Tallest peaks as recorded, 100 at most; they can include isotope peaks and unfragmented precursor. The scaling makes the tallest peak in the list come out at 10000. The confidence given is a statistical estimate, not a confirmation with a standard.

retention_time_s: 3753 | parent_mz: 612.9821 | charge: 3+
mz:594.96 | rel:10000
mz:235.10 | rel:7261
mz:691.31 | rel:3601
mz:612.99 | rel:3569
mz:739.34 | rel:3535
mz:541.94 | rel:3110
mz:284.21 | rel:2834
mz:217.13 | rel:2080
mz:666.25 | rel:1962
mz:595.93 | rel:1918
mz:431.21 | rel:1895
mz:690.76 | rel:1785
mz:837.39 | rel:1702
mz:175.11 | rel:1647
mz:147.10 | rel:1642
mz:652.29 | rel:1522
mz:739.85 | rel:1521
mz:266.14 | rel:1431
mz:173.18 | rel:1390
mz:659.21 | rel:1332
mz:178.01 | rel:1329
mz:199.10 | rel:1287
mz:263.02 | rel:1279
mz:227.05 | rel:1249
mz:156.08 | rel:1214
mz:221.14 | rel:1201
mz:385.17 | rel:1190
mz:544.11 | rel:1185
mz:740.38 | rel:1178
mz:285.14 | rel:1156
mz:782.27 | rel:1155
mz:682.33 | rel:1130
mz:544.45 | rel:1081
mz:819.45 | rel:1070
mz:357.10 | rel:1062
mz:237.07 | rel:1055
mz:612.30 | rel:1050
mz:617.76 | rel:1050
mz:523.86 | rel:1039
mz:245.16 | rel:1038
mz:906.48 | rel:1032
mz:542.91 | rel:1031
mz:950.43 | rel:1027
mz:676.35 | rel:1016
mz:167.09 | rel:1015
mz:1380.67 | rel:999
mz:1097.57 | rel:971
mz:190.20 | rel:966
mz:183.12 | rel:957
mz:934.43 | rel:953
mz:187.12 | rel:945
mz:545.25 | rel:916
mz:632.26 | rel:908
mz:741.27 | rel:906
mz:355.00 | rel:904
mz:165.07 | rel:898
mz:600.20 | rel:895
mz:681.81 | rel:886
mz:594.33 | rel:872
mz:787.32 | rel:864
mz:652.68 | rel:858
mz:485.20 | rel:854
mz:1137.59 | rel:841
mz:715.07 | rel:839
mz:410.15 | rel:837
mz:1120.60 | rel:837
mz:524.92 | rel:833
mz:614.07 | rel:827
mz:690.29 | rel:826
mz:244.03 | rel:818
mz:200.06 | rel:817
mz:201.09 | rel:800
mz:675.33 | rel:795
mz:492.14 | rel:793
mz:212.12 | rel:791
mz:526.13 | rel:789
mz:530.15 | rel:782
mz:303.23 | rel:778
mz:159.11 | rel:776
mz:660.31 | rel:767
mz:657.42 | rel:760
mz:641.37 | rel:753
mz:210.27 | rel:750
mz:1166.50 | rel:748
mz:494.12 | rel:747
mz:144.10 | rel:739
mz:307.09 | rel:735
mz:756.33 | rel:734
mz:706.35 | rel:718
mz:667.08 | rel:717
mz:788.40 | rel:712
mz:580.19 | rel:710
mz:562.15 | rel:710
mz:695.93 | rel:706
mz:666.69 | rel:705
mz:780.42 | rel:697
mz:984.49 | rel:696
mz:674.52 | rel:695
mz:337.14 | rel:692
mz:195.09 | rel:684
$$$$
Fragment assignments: 147.10: y1; 235.10: a2; 245.16: b2-18; 263.02: b2; 266.14: y2-18; 284.21: y2; 431.21: y3; 544.11: y4; 690.76: y11^2+; 691.31: y5; 739.34: y12^2+; 819.45: y6; 934.43: y7; 1380.67: y11
Putative peptide: YVPPPFSDDKFIFHK
ID confidence: 0.99
Alternative assignments: none found
Elemental formula: C91H125N19O22; Monoisotopic mass: 1835.9247 Da; Explained intensity: 24%; Observed mass: 1835.924 Da

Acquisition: Proteolysis: trypsin. For these spectra the fragmentation method was HCD. Low-resolution MS/MS; allow 0.5 m/z on fragment masses.